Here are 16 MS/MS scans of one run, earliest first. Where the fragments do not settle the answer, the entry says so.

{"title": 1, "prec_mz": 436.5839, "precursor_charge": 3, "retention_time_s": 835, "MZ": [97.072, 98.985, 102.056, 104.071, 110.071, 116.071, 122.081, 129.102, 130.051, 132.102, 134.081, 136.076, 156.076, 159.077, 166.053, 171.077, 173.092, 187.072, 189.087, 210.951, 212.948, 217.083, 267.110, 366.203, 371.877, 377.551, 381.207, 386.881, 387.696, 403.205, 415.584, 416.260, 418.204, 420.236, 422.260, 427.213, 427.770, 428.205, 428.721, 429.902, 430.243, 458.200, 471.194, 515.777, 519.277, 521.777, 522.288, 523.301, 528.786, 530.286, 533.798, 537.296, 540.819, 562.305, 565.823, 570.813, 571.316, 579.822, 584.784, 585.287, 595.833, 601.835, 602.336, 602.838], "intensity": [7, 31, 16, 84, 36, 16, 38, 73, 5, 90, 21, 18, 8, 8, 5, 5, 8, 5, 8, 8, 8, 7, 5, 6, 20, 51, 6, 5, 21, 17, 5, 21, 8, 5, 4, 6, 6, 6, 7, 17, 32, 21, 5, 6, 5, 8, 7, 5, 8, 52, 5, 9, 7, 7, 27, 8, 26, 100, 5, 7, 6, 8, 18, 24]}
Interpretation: no reliable match

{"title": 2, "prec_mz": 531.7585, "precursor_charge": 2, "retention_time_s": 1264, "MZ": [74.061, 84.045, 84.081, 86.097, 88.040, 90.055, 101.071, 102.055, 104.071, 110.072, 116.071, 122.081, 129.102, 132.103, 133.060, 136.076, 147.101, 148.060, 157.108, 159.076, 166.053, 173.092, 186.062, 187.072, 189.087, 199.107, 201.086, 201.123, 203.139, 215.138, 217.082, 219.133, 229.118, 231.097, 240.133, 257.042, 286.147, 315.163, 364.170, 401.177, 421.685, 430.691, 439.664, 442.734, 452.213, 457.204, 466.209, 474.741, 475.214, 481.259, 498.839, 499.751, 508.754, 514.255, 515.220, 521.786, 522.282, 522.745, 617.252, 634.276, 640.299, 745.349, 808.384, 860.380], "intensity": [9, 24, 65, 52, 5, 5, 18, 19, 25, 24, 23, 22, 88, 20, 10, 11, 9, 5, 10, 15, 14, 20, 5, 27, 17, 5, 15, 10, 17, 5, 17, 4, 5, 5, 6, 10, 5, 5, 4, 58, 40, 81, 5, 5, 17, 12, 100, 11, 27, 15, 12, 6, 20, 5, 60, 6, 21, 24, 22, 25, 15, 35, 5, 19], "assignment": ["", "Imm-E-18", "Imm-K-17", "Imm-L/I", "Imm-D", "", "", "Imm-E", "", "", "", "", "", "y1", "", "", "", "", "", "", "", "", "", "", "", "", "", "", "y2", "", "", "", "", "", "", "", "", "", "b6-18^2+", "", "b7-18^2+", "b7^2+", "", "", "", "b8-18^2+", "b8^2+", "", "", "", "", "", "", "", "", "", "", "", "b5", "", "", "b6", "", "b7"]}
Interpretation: REEDSKDAL (0.90)
Species: Homo sapiens; Order not fixed by the main ion series: R1-S5

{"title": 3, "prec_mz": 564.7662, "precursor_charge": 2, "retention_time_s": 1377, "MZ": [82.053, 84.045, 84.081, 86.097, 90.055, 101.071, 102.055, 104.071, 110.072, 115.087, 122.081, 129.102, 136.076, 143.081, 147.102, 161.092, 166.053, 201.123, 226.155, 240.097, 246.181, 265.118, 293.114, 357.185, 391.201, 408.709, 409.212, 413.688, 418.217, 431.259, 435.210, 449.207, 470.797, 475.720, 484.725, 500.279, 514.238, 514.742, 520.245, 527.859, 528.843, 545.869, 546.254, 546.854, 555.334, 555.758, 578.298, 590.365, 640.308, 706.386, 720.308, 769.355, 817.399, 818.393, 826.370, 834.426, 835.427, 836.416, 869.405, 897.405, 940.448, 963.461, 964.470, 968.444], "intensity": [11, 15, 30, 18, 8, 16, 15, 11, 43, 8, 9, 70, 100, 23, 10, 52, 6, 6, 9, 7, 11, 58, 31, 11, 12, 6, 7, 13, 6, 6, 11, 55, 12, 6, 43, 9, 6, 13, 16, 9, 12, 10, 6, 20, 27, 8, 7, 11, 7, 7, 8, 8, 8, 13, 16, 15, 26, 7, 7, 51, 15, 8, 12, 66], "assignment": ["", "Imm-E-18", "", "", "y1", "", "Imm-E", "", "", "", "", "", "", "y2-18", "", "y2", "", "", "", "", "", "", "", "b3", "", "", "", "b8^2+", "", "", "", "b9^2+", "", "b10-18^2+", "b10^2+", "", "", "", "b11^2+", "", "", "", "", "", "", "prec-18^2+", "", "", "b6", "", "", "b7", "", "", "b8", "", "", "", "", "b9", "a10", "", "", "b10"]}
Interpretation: AERPGEEGAAAA (0.95)
Species: Homo sapiens; Order not fixed by the main ion series: A1-R3, P4-E6

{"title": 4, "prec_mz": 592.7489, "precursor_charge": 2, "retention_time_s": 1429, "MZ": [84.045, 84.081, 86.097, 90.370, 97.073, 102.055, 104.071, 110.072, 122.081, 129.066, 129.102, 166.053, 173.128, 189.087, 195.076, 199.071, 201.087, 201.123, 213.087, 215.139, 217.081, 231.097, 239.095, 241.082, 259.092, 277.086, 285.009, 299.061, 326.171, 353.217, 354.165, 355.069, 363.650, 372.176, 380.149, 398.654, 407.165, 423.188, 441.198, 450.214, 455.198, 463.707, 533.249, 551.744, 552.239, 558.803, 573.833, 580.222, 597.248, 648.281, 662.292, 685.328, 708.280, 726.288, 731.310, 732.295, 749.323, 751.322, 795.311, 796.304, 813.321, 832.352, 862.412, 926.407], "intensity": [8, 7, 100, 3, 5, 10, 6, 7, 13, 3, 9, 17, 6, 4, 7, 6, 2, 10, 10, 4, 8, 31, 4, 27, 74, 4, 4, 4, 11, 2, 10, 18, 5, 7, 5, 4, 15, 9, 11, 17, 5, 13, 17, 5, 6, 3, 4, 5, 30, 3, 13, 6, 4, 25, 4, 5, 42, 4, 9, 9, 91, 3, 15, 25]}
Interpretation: no confident match

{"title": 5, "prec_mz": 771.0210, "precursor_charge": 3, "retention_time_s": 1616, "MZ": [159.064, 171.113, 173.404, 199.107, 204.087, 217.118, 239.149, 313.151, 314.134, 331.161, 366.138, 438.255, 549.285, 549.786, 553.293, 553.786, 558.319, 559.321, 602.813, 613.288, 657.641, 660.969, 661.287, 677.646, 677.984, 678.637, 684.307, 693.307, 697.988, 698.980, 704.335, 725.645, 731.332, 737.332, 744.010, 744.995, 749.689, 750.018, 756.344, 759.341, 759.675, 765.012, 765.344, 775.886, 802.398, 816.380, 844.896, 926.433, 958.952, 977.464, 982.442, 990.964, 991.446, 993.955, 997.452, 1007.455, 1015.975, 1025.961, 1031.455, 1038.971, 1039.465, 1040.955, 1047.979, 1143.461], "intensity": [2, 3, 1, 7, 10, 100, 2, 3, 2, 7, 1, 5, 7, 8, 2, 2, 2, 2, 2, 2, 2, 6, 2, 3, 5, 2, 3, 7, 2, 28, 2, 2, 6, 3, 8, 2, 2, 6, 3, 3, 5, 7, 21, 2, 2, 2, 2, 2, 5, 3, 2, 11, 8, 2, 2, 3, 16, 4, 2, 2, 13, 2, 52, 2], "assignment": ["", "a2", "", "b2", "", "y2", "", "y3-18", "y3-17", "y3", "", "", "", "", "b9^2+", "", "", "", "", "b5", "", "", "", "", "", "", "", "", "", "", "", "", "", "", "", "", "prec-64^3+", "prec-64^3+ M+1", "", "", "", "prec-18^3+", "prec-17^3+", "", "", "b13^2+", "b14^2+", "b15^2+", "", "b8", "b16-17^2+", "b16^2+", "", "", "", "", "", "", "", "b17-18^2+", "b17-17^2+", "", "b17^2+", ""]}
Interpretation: TPEERHLNKM(ox)QNHGYENPT (0.98)
Species: Homo sapiens; Order not fixed by the main ion series: T1-P2, E3-R5, H6-N8, M10-H13, P18-T19

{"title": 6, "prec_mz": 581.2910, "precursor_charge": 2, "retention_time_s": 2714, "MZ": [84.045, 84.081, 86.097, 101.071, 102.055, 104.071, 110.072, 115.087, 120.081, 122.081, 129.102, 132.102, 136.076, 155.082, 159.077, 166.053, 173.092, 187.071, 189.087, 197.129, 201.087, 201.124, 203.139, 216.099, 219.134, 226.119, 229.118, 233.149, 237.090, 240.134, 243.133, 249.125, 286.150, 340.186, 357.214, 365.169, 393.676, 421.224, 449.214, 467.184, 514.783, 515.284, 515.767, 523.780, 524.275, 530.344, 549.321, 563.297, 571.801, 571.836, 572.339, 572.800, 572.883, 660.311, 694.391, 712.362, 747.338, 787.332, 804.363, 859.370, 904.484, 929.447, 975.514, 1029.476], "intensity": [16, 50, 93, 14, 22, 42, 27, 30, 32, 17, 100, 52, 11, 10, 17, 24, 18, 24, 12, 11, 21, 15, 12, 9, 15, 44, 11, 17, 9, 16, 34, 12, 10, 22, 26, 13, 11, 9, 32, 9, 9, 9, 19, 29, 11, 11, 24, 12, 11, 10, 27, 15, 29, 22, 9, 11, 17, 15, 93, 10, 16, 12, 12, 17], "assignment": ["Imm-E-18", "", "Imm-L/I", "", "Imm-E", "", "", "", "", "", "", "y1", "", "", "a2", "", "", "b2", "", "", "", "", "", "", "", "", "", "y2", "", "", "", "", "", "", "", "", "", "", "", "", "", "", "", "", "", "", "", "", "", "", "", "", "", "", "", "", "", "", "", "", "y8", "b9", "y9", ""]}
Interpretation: GEASAERVETL (0.30)

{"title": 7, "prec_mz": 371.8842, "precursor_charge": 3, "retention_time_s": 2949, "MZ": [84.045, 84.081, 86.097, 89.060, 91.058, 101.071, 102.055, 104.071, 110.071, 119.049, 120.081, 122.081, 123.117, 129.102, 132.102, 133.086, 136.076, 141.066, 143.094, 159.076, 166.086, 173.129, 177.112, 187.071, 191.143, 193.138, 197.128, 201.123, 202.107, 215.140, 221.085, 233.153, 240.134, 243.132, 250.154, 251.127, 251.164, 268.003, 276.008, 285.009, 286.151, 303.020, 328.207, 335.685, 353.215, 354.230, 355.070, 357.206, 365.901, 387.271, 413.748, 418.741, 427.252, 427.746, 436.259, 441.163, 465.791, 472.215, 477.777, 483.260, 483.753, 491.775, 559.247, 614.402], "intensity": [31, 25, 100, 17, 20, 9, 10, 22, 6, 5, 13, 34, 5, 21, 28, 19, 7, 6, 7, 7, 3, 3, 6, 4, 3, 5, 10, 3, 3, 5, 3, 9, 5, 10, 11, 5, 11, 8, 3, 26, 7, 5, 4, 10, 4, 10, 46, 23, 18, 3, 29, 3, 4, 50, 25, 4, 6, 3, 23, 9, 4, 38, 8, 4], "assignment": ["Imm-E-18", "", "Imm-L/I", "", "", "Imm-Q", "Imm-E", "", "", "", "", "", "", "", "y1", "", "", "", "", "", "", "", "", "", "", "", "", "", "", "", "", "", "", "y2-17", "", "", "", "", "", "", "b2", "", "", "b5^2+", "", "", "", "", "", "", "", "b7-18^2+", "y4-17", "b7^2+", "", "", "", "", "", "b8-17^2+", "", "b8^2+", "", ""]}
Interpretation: REVERALQL (0.75)

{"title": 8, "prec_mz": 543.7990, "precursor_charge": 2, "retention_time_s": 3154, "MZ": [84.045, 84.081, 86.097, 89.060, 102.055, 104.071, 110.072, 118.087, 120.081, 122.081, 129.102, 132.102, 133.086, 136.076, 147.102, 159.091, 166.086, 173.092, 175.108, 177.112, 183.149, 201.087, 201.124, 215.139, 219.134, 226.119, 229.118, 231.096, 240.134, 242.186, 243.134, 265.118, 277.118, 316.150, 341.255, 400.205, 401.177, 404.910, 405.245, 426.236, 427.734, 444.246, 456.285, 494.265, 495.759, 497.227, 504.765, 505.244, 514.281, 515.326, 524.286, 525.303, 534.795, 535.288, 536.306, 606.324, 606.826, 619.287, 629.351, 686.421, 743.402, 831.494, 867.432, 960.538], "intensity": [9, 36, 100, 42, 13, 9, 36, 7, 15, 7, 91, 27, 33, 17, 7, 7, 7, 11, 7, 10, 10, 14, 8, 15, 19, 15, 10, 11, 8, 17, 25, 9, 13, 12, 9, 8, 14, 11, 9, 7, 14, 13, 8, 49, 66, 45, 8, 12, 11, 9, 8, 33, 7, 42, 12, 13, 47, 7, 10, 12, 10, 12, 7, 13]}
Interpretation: unassigned

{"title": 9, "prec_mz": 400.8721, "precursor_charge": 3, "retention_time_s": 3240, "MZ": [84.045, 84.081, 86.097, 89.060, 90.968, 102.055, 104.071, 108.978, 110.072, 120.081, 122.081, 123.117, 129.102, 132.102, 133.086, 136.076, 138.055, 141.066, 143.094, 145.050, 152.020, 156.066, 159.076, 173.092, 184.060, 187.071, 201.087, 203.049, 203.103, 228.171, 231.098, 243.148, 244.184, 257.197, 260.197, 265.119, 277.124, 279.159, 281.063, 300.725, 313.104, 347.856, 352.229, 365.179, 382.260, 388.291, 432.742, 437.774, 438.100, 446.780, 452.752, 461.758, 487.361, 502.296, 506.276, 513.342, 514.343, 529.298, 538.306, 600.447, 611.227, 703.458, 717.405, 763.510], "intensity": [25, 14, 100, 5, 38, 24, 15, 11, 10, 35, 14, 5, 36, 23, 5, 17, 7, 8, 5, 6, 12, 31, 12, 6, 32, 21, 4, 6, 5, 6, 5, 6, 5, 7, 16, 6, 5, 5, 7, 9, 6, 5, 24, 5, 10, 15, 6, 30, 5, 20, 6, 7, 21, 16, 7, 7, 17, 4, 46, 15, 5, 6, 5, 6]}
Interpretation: unknown

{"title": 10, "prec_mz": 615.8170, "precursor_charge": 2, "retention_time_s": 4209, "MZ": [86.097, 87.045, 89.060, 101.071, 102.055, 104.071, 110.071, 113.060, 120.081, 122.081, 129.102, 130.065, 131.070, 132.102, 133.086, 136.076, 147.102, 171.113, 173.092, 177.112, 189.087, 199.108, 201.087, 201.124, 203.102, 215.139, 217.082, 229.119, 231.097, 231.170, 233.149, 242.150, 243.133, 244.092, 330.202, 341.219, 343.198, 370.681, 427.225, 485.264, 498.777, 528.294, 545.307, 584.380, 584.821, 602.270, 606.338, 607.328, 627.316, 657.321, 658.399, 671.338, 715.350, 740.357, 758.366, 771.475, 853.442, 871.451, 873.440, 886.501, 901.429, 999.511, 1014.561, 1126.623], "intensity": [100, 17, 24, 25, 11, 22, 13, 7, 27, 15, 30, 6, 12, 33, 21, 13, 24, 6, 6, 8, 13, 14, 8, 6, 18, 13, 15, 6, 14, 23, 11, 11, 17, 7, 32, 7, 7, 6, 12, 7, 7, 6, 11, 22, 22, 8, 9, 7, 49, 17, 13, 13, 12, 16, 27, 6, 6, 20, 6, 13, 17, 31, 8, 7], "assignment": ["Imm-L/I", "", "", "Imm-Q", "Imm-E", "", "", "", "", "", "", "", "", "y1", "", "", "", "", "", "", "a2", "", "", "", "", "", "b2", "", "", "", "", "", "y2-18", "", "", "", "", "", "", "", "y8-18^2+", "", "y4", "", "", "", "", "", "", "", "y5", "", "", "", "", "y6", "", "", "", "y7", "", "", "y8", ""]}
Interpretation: SEQDILRQEL (0.90)
Species: Homo sapiens; Order not fixed by the main ion series: S1-E2, R7-E9
Probable co-eluting peptide: TEPHHIWPTL (2+), giving b2 231.097, y2 233.149, y3 330.202, b5 602.270, b6 715.350, b7 901.429

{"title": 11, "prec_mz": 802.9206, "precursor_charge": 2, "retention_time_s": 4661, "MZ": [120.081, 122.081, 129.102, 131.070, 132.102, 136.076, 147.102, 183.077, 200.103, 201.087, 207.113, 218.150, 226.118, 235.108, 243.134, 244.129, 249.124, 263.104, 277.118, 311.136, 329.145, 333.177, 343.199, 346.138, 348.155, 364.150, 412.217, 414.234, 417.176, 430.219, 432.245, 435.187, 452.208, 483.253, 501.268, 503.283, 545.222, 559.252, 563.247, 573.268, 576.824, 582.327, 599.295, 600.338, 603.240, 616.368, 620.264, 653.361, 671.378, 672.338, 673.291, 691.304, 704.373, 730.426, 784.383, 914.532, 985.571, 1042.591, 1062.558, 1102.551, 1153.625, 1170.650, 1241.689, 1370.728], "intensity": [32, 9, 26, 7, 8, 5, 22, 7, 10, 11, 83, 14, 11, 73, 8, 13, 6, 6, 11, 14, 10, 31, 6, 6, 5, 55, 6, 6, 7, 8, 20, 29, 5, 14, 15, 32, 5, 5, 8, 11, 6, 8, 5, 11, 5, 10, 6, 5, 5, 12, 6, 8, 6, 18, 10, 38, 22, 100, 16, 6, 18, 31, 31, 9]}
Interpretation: no confident match

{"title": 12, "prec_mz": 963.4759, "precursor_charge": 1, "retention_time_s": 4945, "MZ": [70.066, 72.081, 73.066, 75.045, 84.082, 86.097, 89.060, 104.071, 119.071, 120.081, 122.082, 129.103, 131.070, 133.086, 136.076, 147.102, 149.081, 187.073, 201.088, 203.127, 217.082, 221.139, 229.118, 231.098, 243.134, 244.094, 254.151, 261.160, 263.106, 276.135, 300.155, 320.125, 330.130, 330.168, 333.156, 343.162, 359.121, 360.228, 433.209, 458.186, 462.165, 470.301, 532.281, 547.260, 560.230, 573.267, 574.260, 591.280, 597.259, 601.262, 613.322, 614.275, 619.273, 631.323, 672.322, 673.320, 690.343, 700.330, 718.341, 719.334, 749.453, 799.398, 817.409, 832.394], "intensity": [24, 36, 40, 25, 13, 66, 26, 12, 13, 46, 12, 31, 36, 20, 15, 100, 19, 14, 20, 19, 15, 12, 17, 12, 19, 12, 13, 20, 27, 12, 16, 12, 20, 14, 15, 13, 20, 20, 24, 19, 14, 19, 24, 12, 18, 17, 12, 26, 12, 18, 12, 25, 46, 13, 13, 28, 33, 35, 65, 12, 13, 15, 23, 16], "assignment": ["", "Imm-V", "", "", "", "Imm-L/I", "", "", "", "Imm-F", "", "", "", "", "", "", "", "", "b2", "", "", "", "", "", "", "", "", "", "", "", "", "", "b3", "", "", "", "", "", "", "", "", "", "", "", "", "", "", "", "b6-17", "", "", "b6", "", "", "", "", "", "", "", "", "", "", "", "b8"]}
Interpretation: AEEVNAFAL (0.80) / FLPSEGSNL (0.15)

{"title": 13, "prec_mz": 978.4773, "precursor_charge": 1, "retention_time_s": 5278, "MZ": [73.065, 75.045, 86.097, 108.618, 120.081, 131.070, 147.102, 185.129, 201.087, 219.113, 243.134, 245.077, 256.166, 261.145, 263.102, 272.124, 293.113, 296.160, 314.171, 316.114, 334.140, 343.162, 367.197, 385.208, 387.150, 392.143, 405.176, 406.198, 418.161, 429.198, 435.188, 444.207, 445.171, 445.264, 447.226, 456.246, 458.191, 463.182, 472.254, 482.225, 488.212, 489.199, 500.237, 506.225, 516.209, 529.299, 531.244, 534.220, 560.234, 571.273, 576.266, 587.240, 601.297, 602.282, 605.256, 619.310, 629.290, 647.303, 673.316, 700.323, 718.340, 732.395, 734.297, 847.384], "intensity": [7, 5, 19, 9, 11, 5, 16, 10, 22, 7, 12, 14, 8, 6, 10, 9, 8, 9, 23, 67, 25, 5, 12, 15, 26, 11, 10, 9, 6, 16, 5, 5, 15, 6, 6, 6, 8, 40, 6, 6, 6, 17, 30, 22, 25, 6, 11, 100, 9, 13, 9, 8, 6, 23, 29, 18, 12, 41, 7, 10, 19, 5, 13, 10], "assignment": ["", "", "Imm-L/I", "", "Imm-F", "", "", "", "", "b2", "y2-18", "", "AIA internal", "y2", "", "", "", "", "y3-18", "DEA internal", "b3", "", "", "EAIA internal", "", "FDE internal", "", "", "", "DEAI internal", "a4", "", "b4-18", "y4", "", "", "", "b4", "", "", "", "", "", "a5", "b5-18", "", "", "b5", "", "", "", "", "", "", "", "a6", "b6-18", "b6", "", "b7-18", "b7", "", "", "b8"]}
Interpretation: AFDEAIAEL (0.98)
Order not fixed by the main ion series: A1-F2

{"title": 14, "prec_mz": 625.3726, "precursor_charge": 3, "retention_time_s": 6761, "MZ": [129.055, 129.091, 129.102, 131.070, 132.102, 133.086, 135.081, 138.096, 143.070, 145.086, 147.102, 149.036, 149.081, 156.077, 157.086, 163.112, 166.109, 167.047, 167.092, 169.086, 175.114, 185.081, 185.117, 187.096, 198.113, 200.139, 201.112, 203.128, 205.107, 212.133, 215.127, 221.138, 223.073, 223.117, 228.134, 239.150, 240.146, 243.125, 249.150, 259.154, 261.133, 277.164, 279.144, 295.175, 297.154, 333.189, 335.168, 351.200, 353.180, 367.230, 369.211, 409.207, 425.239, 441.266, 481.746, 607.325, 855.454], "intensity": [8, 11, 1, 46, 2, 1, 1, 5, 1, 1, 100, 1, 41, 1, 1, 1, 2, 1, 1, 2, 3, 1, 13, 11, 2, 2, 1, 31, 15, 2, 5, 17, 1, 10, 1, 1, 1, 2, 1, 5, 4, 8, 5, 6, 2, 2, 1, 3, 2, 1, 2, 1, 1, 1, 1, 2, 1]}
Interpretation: none found

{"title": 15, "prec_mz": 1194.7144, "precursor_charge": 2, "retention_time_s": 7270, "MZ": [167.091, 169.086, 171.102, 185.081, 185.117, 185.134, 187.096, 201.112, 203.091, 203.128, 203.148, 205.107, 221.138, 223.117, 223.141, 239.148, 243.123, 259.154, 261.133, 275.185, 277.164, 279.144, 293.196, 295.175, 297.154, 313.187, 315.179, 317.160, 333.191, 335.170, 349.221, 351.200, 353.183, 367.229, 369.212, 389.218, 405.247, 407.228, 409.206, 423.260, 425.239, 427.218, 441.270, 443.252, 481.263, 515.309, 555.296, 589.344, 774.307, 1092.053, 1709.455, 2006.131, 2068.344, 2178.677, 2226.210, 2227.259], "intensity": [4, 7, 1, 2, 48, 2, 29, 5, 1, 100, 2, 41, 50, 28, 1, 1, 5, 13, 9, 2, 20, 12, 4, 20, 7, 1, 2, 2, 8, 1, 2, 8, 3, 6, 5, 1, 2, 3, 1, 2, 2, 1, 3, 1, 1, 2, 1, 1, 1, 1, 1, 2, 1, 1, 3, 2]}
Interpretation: none found

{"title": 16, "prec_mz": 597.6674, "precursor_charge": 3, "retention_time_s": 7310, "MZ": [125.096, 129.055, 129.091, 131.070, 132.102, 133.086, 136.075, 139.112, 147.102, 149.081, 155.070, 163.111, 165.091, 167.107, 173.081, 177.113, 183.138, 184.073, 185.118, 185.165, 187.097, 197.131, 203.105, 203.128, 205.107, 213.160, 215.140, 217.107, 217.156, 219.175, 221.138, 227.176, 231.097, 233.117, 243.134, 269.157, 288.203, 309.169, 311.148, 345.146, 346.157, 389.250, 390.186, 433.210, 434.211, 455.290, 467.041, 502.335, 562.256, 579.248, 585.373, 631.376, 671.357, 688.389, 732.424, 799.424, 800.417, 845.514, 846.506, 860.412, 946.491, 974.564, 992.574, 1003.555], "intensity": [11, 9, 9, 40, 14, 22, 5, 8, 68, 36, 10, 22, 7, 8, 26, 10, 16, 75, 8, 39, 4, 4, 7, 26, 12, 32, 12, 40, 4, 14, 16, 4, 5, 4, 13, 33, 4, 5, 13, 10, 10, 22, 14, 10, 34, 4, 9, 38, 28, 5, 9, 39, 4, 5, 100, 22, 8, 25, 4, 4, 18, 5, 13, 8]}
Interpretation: not identified

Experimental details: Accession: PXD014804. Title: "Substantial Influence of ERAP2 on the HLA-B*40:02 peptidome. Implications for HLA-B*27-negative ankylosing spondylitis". Material from Homo sapiens was analysed. Conditions of this sample: strain: HMy2.C1R transfected with HLA-B*40:02; material: B lymphoblastoid cells; extract: HLA class I-bound peptides (W6/32 immunoaffinity, acid elution). Which protease was used? None; the peptides were measured undigested. Fragmentation by HCD; spectra measured on Q Exactive.